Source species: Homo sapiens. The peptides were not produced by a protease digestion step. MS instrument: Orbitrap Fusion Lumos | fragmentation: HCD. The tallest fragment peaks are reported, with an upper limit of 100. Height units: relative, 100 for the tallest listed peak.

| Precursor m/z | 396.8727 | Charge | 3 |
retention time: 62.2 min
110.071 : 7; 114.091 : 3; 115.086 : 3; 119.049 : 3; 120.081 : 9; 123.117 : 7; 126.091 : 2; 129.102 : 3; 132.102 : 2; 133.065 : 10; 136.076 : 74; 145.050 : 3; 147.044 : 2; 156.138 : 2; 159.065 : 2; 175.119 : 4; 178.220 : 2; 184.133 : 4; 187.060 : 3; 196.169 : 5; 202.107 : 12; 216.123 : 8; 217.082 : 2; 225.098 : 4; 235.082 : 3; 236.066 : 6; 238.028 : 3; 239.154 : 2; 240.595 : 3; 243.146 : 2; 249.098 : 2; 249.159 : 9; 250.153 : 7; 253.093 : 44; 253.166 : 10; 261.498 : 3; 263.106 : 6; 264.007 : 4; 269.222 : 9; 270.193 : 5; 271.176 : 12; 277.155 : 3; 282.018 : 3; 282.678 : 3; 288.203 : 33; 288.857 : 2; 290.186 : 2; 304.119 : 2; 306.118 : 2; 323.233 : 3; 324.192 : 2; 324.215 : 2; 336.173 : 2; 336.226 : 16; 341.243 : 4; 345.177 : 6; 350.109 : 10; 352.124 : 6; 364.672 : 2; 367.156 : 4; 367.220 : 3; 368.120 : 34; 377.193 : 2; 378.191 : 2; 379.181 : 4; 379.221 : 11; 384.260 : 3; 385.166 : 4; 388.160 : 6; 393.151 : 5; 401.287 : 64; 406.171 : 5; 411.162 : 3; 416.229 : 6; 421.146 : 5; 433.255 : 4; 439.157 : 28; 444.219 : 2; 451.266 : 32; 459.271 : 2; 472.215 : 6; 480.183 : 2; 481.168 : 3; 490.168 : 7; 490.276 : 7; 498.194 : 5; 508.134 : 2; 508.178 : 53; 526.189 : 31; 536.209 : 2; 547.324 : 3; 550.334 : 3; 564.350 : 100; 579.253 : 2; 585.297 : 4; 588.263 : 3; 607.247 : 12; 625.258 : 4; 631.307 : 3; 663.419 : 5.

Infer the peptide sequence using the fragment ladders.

The precursor at m/z 396.8727, charge 3+, has a neutral mass of 1187.596 Da.

y ladder (C-terminus first), start = water + proton (19.018):
y1 132.102: +113.084 = L/I
y2 288.203: +156.101 = R
y3 401.287: +113.084 = L/I
y4 564.350: +163.063 = Y
y5 663.419: +99.069 = V
Step from the final y ion to the whole peptide (MH+): 525.18 = a stretch that the mass alone does not identify

b series read N-terminus first; origin at a proton (1.007):
b2 253.093: +252.086 = possibly D + H (order not shown)
b3 368.120: +115.027 = D
b4 439.157: +71.037 = A
b5 526.189: +87.032 = S
b6 625.258: +99.069 = V

Together the steps give [252.086]DASVYLRL, with each open stretch written as its mass. Leu and Ile weigh the same, so both are written L.

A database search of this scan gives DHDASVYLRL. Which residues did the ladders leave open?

252.086 = DH (calculated 252.086)
Total: 1187.593 Da calculated, 1187.596 Da from the precursor.

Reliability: firm
Explained peaks:
y1 +L: 132.102
y2 +R: 288.203
y3 +L: 401.287
y4 +Y: 564.350
y4^2+: 282.678
y5 +V: 663.419
b2 +DH: 253.093
b3 +D: 368.120
b4 +A: 439.157
b5 +S: 526.189
b6 +V: 625.258
y1-18: 114.091
y2-18: 270.193
y2-17: 271.176
y3-17: 384.260
y4-17: 547.324
y6-17^2+: 367.220
b2-18: 235.082
b3-18: 350.109
b4-18: 421.146
b5-18: 508.178
b6-18: 607.247
a2: 225.098
a4: 411.162
a5: 498.194
internal-YL-28: 249.159
internal-YL: 277.155
internal-YLR: 433.255
imm H: 110.071
imm Y: 136.076